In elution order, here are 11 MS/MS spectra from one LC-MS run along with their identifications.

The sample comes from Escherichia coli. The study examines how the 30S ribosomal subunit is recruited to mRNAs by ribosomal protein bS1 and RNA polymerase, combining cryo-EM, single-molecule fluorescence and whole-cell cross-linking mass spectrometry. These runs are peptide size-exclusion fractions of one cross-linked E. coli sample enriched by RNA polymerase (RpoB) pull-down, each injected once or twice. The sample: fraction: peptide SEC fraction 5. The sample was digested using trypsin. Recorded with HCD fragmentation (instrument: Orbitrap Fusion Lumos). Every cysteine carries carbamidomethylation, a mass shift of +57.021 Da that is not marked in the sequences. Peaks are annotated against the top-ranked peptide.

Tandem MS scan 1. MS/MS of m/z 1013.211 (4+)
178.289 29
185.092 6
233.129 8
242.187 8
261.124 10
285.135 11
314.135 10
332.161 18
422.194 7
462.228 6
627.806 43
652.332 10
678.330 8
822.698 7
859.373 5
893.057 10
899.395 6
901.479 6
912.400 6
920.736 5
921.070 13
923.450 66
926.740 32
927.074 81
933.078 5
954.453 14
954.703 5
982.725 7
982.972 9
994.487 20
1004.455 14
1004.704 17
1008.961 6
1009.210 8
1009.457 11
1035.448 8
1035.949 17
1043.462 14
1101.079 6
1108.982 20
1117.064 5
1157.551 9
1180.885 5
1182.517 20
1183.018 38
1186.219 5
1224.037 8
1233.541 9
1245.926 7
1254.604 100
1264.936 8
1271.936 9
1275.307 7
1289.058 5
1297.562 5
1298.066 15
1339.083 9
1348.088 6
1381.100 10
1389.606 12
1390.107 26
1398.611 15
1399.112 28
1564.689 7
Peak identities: y6 (652.332), y9 +PSS (923.450), y9(2+) (462.228), y10 +A (994.487), y11 +Y (1157.551), y12 +P (1254.604), y12(2+) (627.806), y13(2+) +T (678.330), b2 +FH (285.135), b3 +H (422.194), b18(2+) (1035.448), b19(2+) +F (1108.982), b20(2+) +F (1182.517), b22(2+) +TE (1297.562), b23(2+) +T (1348.088), b24(2+) +T (1398.611), b21-H2O(2+) (1224.037), b23-H2O(2+) (1339.083), b24-H2O(2+) (1389.606), p-NH3(4+) (1008.961), int. PS (185.092), int. PY-CO (233.129), int. PY (261.124), int. PYA (332.161), p-NH3(4+)+i (1009.210), p-NH3(4+)+2i (1009.457), b18(2+)+i (1035.949), b20(2+)+i (1183.018), b22(2+)+i (1298.066), b24-H2O(2+)+i (1390.107), b24(2+)+i (1399.112)
Best candidate: FHHISTDEVYGDLHSTDDFFTETTPYAPSSPYSASK, highly likely
Mods: none
Chemical formula: C182H253N43O63
Source protein: dTDP-glucose 4,6-dehydratase 2 (rffG, P27830)
Species: Escherichia coli
Observed mass: 4048.815 Da

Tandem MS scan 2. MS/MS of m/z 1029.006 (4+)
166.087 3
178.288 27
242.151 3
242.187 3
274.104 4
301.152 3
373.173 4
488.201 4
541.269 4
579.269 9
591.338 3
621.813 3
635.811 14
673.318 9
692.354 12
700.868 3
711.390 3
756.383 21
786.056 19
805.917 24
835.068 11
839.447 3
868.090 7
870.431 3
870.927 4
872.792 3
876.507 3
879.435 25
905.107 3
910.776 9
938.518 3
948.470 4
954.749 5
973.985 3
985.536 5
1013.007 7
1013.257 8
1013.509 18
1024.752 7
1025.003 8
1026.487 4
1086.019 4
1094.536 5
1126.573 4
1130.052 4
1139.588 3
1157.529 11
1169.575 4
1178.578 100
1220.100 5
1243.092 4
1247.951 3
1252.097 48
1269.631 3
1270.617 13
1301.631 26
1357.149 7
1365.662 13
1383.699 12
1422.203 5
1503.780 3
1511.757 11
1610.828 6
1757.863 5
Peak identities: y5 (591.338), y8 +ATL (876.507), y13 (1503.780), y19(2+) (1094.536), y20(2+) +A (1130.052), y21(2+) +P (1178.578), y21(3+) (786.056), y22(2+) +M[Oxidation] (1252.097), y22(3+) (835.068), y23(2+) +V (1301.631), y23(3+) (868.090), y24(2+) +Q (1365.662), y24(3+) (910.776), y25(2+) +L (1422.203), y25(3+) (948.470), b3 +TGD (274.104), b4 +V (373.173), b5 +D (488.201), b7 +GK (673.318), b12 (1026.487), b13 +M (1157.529), b13(2+) (579.269), b14 +L (1270.617), b14(2+) (635.811), b15 +L (1383.699), b15(2+) (692.354), b16 +Q (1511.757), b16(2+) (756.383), b17 +V (1610.828), b17(2+) (805.917), b18 +M[Oxidation] (1757.863), b18(2+) (879.435), y2-H2O (242.187), y19-NH3(2+) (1086.019), y21-H2O(2+) (1169.575), y22-CH4SO(2+) (1220.100), y22-H2O(2+) (1243.092), y23-CH4SO(2+) (1269.631), y24-NH3(2+) (1357.149), b18-H2O(2+) (870.431), b18-NH3(2+) (870.927), p-CH4SO(4+) (1013.007), p-NH3(4+) (1024.752), int. LQ (242.151), int. DGK (301.152), p-CH4SO(4+)+i (1013.257), p-CH4SO(4+)+2i (1013.509), p-NH3(4+)+i (1025.003)
Best candidate: TGDVDGKPAAGGMLLQVM[Oxidation]PAQNAQQDDFDHLATLTETIK, highly likely
Mods: oxidation on M18
Chemical formula: C175H282N48O62S2
Source protein: 33 kDa chaperonin (hslO, P0A6Y7)
Species: Escherichia coli
Observed mass: 4111.995 Da

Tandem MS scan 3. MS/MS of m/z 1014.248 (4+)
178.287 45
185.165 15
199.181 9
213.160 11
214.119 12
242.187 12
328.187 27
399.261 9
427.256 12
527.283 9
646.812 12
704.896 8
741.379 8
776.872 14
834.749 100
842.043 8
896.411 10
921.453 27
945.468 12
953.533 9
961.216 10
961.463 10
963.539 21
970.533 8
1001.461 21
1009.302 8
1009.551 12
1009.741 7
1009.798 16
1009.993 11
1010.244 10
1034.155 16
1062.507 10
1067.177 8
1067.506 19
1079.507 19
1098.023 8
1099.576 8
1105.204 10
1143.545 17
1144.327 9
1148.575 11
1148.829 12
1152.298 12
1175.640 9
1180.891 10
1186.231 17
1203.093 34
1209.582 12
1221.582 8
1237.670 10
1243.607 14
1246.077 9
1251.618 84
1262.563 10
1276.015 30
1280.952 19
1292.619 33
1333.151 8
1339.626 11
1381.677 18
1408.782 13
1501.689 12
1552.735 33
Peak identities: y8 (963.539), y18(2+) (1062.507), y19(2+) +A (1098.023), y21(2+) +PL (1203.093), y22(2+) +P (1251.618), y22(3+) (834.749), y23(2+) +Y (1333.151), y24(2+) +P (1381.677), y24(3+) (921.453), y33(3+) (1280.952), b2 +VN (214.119), b8 (945.468), b10 +FE (1221.582), b11 +A (1292.619), b11(2+) (646.812), b13 +PY (1552.735), b13(2+) (776.872), y2-H2O (242.187), p-H2O(4+) (1009.741), p-NH3(4+) (1009.993), p-NH3(4+)+i (1010.244)
Best candidate: VNPYDKIDFEAPYPPLANGGFICYGEYPNIQHNLK, highly likely
Mods: only the fixed ones
Chemical formula: C188H269N45O54S
Source protein: Anaerobic ribonucleoside-triphosphate reductase (nrdD, P28903)
Species: Escherichia coli
Observed mass: 4052.963 Da

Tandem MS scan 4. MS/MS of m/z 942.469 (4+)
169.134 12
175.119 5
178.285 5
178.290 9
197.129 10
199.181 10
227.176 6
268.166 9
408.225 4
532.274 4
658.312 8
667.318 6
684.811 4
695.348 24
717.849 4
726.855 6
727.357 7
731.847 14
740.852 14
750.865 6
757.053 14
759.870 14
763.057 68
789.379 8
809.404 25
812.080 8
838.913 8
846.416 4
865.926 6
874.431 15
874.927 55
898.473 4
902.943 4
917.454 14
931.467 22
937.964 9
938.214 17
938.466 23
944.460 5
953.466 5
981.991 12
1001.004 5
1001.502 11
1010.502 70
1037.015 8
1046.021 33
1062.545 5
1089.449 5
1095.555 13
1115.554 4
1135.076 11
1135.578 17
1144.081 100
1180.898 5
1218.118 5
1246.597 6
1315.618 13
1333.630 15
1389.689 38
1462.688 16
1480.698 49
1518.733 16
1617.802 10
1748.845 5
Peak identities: y1 +R (175.119), y4 +ELD (532.274), y9 (1062.545), y12 +PTE (1389.689), y12(2+) (695.348), y13 +E (1518.733), y13(2+) (759.870), y14 +V (1617.802), y14(2+) (809.404), y15 +M (1748.845), y15(2+) (874.927), y16(2+) +L (931.467), y17(2+) +T (981.991), y18(2+) +G (1010.502), y19(2+) +A (1046.021), y20(2+) +V (1095.555), y21(2+) +P (1144.081), y21(3+) (763.057), y22(3+) +F (812.080), y32(3+) (1180.898), b2 +LI (227.176), b7 (846.416), b8 +A (917.454), b10 +PT (1115.554), b11 +M (1246.597), b12 +S (1333.630), b12(2+) (667.318), b13 +F (1480.698), b13(2+) (740.852), b14(2+) +P (789.379), b15(2+) +V (838.913), b16(2+) +A (874.431), b17(2+) +G (902.943), b18(2+) +T (953.466), y13-H2O(2+) (750.865), y15-H2O(2+) (865.926), y18-H2O(2+) (1001.502), y19-H2O(2+) (1037.015), y21-H2O(2+) (1135.076), y21-NH3(2+) (1135.578), b12-H2O (1315.618), b12-H2O(2+) (658.312), b13-H2O (1462.688), b13-H2O(2+) (731.847), b18-H2O(2+) (944.460), b19-H2O(2+) (1001.004), a2 (199.181), p-H2O(4+) (937.964), p-NH3(4+) (938.214), int. PV-CO (169.134), int. PV (197.129), int. PVA (268.166), p-NH3(4+)+i (938.466)
Best candidate: LIDYGFHAPTMSFPVAGTLMVEPTESESKVELDR, almost certain
Mods: none
Chemical formula: C168H260N40O54S2
Source protein: Glycine dehydrogenase (decarboxylating) (gcvP, Q8XD33)
Species: Escherichia coli
Observed mass: 3765.847 Da

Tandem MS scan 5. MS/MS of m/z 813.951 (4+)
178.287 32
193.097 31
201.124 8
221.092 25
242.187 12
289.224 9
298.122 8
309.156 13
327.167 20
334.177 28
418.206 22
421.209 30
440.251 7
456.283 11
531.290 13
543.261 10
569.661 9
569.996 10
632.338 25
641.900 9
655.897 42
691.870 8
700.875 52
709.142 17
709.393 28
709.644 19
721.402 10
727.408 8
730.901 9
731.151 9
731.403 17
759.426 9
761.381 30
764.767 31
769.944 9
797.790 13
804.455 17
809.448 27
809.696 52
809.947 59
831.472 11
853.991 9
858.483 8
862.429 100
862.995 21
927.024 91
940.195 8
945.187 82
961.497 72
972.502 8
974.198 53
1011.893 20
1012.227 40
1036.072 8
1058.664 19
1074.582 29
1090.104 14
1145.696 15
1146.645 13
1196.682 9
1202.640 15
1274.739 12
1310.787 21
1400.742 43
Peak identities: y3 +NER (418.206), y4 +L (531.290), y5 +T (632.338), y6 +E (761.381), y7 +T (862.429), y8 +V (961.497), y9 +L (1074.582), y10 +Q (1202.640), y12 +PT (1400.742), y12(2+) (700.875), b4 (456.283), b12 (1310.787), b12(2+) (655.897), b14(2+) +PM (769.944), b16(2+) +SV (862.995), b17(2+) +Q (927.024), b20(2+) +PTQ (1090.104), b21(2+) +L (1146.645), b21(3+) (764.767), b22(3+) +V (797.790), b23(3+) +T (831.472), y12-H2O(2+) (691.870), b15-H2O(2+) (804.455), b16-H2O(2+) (853.991), p-H2O(4+) (809.448), p-NH3(4+) (809.696), int. VT (201.124), int. IK (242.187), int. QPT-H2O (309.156), int. QPT (327.167), int. PTQL (440.251), int. PMSVQ (543.261), p-NH3(4+)+i (809.947)
Best candidate: KVDIKPFAIQGLPMSVQPTQLVTETLNER, highly likely
Mods: none
Chemical formula: C145H242N38O44S
Source protein: Chromosome partition protein MukB (mukB, Q8XDG0)
Species: Escherichia coli
Observed mass: 3251.775 Da

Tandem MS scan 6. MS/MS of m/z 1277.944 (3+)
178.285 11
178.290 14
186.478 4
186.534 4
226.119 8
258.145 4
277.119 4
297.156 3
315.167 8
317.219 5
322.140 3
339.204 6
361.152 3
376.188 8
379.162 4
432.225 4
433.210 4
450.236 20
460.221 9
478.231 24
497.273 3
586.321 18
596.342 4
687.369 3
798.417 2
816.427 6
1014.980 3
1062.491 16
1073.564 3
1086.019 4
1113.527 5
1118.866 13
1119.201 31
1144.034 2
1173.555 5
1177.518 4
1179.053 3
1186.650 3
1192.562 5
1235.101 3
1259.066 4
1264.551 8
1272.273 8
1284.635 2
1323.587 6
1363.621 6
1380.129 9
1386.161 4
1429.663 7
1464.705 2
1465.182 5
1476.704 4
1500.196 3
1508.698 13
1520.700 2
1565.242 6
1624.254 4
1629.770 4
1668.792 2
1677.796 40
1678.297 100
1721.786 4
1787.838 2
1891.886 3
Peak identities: y3 +VAK (317.219), y6 +PGD (586.321), y7 +T (687.369), y11 (1062.491), y12 +D (1177.518), y13 +S (1264.551), y14 +V (1363.621), y15 +I (1476.704), y18 +GGM (1721.786), y20 +GL (1891.886), y21(2+) +H (1014.980), y23(2+) +AA (1086.019), y25(2+) +AD (1179.053), y26(2+) +C (1259.066), y27(2+) +E (1323.587), y28(2+) +I (1380.129), y29(2+) +V (1429.663), y30(2+) +A (1465.182), y31(2+) +S (1508.698), y32(2+) +L (1565.242), y34(2+) +PQ (1677.796), y36(2+) +GY (1787.838), b3 +TGV (258.145), b4 +G (315.167), b5 +Y (478.231), b8 +PQL (816.427), b11 +SAV (1073.564), b12 +I (1186.650), b25(2+) (1235.101), b26(2+) +V (1284.635), y31-NH3(2+) (1500.196), y34-H2O(2+) (1668.792), b4-H2O (297.156), b5-H2O (460.221), b8-H2O (798.417), a5 (450.236), p-NH3(3+) (1272.273), int. PQ (226.119), int. PQL (339.204), int. PQLSA (497.273), int. PQLSAV (596.342), y34(2+)+i (1678.297)
Best candidate: TGVGYPQLSAVIECADAAHGLGGMIVSDGGCTTPGDVAK, almost certain
Mods: only the fixed ones
Chemical formula: C161H259N45O57S3
Source protein: GMP reductase (guaC, P60560)
Species: Escherichia coli
Observed mass: 3830.810 Da

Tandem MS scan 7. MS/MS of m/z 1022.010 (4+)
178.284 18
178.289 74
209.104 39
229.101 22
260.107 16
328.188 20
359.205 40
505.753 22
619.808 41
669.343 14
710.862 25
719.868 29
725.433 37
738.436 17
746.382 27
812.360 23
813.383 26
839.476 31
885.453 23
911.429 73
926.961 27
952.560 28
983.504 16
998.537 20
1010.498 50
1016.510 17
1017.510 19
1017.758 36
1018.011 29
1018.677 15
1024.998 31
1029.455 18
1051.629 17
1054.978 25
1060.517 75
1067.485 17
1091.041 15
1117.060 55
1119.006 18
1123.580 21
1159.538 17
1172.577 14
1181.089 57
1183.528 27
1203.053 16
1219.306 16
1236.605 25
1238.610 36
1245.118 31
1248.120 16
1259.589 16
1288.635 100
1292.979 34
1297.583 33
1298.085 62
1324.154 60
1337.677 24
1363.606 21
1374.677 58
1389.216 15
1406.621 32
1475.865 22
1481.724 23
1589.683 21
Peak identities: y18(2+) (1024.998), y19(2+) +A (1060.517), y20(2+) +L (1117.060), y21(2+) +Q (1181.089), y22(2+) +Q (1245.118), y23(2+) +S (1288.635), y24(2+) +A (1324.154), y25(2+) +T (1374.677), y27(2+) +DV (1481.724), y35(3+) (1292.979), b2 +AH (209.104), b7 (812.360), b8 +V (911.429), b9 +V (1010.498), b9(2+) (505.753), b10 +L (1123.580), b11 +D (1238.610), b11(2+) (619.808), b12 +V (1337.677), b12(2+) (669.343), b13(2+) +T (719.868), b17(2+) (926.961), b18(2+) +L (983.504), y21-NH3(2+) (1172.577), y22-NH3(2+) (1236.605), b13-H2O(2+) (710.862), b14-H2O(2+) (746.382), p-H2O(4+) (1017.510), p-NH3(4+) (1017.758), int. DLV (328.188), p-NH3(4+)+i (1018.011)
Best candidate: AHPYDDLVVLDVTASQQLADQYLDFASHGFHVISANK, highly likely
Mods: none
Chemical formula: C184H274N48O58
Source protein: Bifunctional aspartokinase/homoserine dehydrogenase 2 (metL, P00562)
Species: Escherichia coli
Observed mass: 4084.011 Da

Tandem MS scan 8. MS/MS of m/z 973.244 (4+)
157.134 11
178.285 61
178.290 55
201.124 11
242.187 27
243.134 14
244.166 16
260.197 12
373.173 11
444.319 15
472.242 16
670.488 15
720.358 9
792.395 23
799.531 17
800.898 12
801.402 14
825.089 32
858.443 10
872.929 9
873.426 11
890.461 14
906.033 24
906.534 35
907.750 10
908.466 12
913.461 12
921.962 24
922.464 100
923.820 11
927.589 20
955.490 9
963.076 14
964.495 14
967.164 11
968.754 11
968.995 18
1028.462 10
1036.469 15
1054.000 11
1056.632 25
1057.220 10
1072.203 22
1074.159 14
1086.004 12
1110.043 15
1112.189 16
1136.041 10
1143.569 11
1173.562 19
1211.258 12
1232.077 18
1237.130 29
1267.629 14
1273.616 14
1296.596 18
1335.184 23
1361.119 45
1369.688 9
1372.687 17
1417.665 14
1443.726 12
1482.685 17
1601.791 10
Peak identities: y2 +IK (260.197), y4 +AL (444.319), y6 +II (670.488), y7 +E (799.531), y8 +Q (927.589), y9 +E (1056.632), b20(2+) (1110.043), b22(2+) +ED (1232.077), b23(2+) +E (1296.596), b24(2+) +E (1361.119), b24(3+) (907.750), b25(2+) +L (1417.665), b28(3+) +EQE (1074.159), y2-H2O (242.187)
Best candidate: AGETFGEEKEAIFEGHIM[Oxidation]LLEDEELEQEIIALIK, highly likely
Mods: oxidation on M18
Chemical formula: C173H273N39O60S
Source protein: Phosphoenolpyruvate-protein phosphotransferase (ptsI, P08839)
Species: Escherichia coli
Observed mass: 3888.947 Da

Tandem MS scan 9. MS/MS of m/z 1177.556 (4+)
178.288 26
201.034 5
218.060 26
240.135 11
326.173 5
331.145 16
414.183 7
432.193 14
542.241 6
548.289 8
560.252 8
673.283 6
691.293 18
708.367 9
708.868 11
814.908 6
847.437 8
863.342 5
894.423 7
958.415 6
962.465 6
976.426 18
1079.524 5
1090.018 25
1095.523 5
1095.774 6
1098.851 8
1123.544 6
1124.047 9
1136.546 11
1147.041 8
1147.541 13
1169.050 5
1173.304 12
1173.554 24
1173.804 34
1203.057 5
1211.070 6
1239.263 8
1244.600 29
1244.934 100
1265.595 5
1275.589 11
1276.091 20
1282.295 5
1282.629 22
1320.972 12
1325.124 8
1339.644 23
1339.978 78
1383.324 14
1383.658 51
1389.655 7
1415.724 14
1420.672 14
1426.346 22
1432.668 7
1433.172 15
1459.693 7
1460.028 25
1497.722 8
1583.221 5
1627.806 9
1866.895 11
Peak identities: y4 (548.289), y7 +ALD (847.437), y8 +D (962.465), y12 (1415.724), y12(2+) (708.367), y14 +PD (1627.806), y15(2+) +C (894.423), y18(2+) +PFF (1090.018), y19(2+) +N (1147.041), y20(2+) +Q (1211.070), y21(2+) +E (1275.589), y22(2+) +V (1325.124), y24(2+) +SQ (1432.668), y26(2+) +DW (1583.221), y31(3+) (1244.600), y32(3+) +I (1282.295), y34(3+) +GD (1339.644), y35(3+) +M (1383.324), y37(3+) +TQ (1459.693), b2 +GC (218.060), b3 +L (331.145), b4 +T (432.193), b5 +Q (560.252), b6 +M (691.293), b8 +GD (863.342), b9 +I (976.426), b19(2+) (1079.524), b4-H2O (414.183), b5-H2O (542.241), b6-H2O (673.283), b9-H2O (958.415), p-NH3(4+) (1173.304), int. DIP (326.173), y12(2+)+i (708.868), y19(2+)+i (1147.541), p-NH3(4+)+i (1173.554), p-NH3(4+)+2i (1173.804), y31(3+)+i (1244.934), y21(2+)+i (1276.091), y34(3+)+i (1339.978), y35(3+)+i (1383.658), y24(2+)+i (1433.172), y37(3+)+i (1460.028)
Best candidate: GCLTQMGDIPLDIKDWSQVEQNPFFCPDPDKIDALDELMR, almost certain
Mods: only the fixed ones
Chemical formula: C205H316N52O67S4
Source protein: Chorismate synthase (aroC, P12008)
Species: Escherichia coli
Observed mass: 4706.195 Da

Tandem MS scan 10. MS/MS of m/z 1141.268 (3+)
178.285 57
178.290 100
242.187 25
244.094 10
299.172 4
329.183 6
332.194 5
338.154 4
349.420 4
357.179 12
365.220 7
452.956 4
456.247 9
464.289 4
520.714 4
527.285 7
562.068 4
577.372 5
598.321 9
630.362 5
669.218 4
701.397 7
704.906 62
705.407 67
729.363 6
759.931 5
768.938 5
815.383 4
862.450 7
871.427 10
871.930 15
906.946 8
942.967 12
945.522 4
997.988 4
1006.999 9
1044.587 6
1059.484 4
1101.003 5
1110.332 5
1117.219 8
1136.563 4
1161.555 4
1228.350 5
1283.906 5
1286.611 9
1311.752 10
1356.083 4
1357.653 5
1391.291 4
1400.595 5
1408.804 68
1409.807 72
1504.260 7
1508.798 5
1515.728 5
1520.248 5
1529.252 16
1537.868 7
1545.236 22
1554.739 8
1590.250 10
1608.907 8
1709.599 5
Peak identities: y4 (332.194), y7 +GLQ (630.362), y8 +A (701.397), y10 +LM (945.522), y11 +V (1044.587), y14 +PAV (1311.752), y15 +P (1408.804), y15(2+) (704.906), y16(2+) +Q (768.938), b2 +NE (244.094), b3 +L (357.179), b4 +V (456.247), b5 +A (527.285), b6 +A (598.321), a3 (329.183), int. NLA (299.172), int. PPAV (365.220), int. PPAVV (464.289), int. PPAVVL (577.372), y15(2+)+i (705.407), y15+i (1409.807)
Best candidate: NELVAAM[Oxidation]GEENQTLNLAAQPPAVVLMAGLQGAGK, highly likely
Mods: oxidation on M7
Chemical formula: C146H245N41O49S2
Source protein: Signal recognition particle protein (ffh, P0AGD9)
Species: Escherichia coli
Observed mass: 3420.782 Da

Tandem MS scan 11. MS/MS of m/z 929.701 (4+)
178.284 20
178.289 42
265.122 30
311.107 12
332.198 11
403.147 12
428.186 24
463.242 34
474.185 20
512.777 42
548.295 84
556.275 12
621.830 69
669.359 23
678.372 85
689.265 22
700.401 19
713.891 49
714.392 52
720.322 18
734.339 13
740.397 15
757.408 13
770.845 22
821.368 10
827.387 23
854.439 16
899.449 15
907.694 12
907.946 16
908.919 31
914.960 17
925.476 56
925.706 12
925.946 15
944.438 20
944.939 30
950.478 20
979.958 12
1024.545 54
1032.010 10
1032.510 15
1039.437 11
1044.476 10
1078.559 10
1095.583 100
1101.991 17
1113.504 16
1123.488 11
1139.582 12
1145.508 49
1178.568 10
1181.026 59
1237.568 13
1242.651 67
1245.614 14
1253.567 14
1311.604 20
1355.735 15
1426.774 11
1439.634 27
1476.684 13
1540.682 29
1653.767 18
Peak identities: y2 +M[Oxidation]V (265.122), y3 +Y (428.186), y6 +GGM[Oxidation] (689.265), y9 +HVN (1039.437), y11 +TL (1253.567), y13 +GE (1439.634), y13(2+) (720.322), y14 +T (1540.682), y14(2+) (770.845), y15 +I (1653.767), y15(2+) (827.387), y16(2+) +Y (908.919), y17(2+) +A (944.438), y18(2+) +A (979.958), y19(2+) +E (1044.476), y20(2+) +D (1101.991), y21(2+) +S (1145.508), y22(2+) +A (1181.026), y23(2+) +L (1237.568), b6 (556.275), b7 +I (669.359), b8 +A (740.397), b9 +N (854.439), b10 +A (925.476), b11 +V (1024.545), b12 +A (1095.583), b13 +F (1242.651), b14 +L (1355.735), b15 +A (1426.774), y14-CH4SO (1476.684), y21-CH4SO(2+) (1113.504), b12-NH3 (1078.559), int. M[Oxidation]Y (311.107), int. AFL (332.198), int. ASDE (403.147), y17(2+)+i (944.939)
Best candidate: LGGAQEIANAVAFLASDEAAYITGETLHVNGGM[Oxidation]YM[Oxidation]V, almost certain
Mods: oxidation on M33 and oxidation on M35
Chemical formula: C162H251N41O55S2
Source protein: 3-oxoacyl-[acyl-carrier-protein] reductase FabG (fabG, P0AEK2)
Species: Escherichia coli
Observed mass: 3714.775 Da